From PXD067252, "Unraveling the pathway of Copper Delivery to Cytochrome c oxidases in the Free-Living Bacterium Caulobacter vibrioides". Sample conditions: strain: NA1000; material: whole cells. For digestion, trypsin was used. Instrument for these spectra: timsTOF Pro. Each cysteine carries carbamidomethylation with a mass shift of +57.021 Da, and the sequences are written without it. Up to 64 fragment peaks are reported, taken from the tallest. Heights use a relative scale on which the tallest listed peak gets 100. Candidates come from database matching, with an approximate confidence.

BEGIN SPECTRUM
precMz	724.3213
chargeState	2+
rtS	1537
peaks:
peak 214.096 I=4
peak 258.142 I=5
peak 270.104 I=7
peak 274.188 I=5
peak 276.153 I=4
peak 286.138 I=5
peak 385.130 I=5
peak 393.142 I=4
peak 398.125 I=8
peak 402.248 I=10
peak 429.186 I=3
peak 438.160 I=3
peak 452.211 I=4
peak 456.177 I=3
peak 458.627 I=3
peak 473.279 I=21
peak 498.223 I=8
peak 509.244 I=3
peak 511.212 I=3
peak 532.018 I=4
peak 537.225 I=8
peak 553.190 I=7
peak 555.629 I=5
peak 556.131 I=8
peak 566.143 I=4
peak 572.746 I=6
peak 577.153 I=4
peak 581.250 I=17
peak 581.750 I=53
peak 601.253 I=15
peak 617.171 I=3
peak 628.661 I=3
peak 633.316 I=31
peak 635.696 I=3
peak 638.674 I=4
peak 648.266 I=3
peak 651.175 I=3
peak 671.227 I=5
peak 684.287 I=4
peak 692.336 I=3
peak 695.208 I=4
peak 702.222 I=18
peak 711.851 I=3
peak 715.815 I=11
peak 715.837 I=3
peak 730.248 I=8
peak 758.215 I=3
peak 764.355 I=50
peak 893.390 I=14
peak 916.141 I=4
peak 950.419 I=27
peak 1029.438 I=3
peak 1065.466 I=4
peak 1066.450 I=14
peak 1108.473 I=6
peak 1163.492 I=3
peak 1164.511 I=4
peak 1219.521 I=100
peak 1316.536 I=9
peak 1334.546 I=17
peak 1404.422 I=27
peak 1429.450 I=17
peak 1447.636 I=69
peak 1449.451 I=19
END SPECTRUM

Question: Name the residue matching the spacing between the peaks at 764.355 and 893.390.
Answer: Gap 129.035: glutamate (E), residue mass 129.043.

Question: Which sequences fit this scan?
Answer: IDGPDGEMCAQVR, high, 99%

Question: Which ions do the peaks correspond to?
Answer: {"258.142": "a3", "274.188": "y2", "286.138": "b3", "402.248": "y3", "473.279": "y4", "498.223": "b5", "537.225": "b6-H2O", "572.746": "y10-H2O²⁺", "581.750": "y10²⁺", "601.253": "y11-H2O²⁺", "633.316": "y5", "684.287": "b7", "715.815": "precursor-NH3²⁺", "764.355": "y6", "893.390": "y7", "950.419": "y8", "1065.466": "y9", "1219.521": "y11", "1316.536": "y12-H2O", "1334.546": "y12", "1447.636": "precursor"}

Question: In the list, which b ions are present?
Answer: b3, b5 and b7.

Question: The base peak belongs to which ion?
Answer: m/z 1219.521 is identified as y11, representing the last 11 residues (GPDGEMCAQVR), charge 1+.

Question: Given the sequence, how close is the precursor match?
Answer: Calc. m/z 724.3189, error +3.4 ppm.

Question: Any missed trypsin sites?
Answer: Zero.